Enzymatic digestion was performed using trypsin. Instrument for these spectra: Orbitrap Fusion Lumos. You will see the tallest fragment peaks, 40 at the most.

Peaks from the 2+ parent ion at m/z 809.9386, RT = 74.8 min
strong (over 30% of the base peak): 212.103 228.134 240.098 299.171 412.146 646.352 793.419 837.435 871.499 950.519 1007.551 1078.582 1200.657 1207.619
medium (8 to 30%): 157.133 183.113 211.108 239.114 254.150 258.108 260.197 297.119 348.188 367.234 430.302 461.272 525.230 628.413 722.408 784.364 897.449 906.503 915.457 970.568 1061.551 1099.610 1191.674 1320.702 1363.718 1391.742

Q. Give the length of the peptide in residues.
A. Peptide length = 14 residues.

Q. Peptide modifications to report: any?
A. No, none.

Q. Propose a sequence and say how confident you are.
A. {"LNALEQIDYEAVLK": "confident"}

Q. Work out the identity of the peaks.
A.
260.197	y2+
430.302	y4+
722.408	y6+
837.435	y7+
950.519	y8+
1078.582	y9+
1207.619	y10+
1320.702	y11+
1391.742	y12+
228.134	b2+
299.171	b3+
1061.551	y9-NH3+
211.108	b2-NH3+
Likely interfering peptide: EQGDLATLFGQINSK, 2+, precursor 810.91. Ions: b2+ 258.108, y3+ 348.188, y4+ 461.272, y6+ 646.352, y7+ 793.419, y8+ 906.503, y9+ 1007.551, y11+ 1191.674, y13+ 1363.718